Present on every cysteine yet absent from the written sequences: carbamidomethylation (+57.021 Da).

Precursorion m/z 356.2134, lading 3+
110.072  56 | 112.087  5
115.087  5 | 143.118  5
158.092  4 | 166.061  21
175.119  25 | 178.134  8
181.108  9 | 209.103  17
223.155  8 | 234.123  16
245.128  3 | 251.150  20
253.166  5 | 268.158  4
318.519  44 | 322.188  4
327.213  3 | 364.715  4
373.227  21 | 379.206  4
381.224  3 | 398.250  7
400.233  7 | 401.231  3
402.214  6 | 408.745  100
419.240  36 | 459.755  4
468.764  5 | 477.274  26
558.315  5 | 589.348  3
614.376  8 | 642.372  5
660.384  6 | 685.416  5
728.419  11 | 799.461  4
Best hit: IHAGLRPFR
Reliability: 99%
Molecular formula: C49H79N17O10; Source protein: Zinc finger protein 524 (ZNF524, Q96C55); Position in protein: 163-171; Observed mass: 1065.618 Da; Residues the ladder does not order: L5-R6
Assignments:
y7++: 408.745
immonium H: 110.072
y8+++: 318.519
y3: 419.240
y8++: 477.274
y1: 175.119
b7++: 373.227
b2: 251.150
internal HA: 209.103
b7-NH3: 728.419
internal HA-CO: 181.108
a2: 223.155
y7-NH3++: 400.233
internal AGLR: 398.250
y3-NH3: 402.214
y4-NH3: 558.315
y8-NH3++: 468.764
immonium R-NH3: 112.087
y7-NH3: 799.461
b7-NH3++: 364.715
b3: 322.188
b4: 379.206
y1-NH3: 158.092
y3-H2O: 401.231
internal PF: 245.128
internal GLR: 327.213

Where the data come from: Sampled organism(s): Homo sapiens. The fragments were produced by HCD.